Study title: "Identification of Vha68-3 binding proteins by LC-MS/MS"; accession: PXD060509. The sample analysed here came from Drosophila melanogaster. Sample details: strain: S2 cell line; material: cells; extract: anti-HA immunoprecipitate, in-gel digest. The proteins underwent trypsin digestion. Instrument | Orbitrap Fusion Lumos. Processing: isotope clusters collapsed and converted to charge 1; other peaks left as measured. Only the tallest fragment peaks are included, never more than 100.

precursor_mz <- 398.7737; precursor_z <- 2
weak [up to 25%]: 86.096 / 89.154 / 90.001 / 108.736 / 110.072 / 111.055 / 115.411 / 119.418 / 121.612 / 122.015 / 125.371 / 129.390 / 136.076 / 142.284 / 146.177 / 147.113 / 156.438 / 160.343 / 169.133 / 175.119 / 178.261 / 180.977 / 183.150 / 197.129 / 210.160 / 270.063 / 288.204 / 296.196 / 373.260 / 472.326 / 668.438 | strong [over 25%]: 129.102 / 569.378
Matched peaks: {"y1": 175.119, "y3": 373.260, "y4": 472.326, "y5": 569.378, "y6": 668.438, "b2-H2O": 210.160, "int. VP-CO": 169.133, "int. VP": 197.129, "int. VPV": 296.196}
Best candidate: KVPVVVR
Est. probability: 98%
Runners-up: -
PTMs: none | Monoisotopic mass: 795.5331 Da | Intensity explained: 56% | Observed mass: 795.533 Da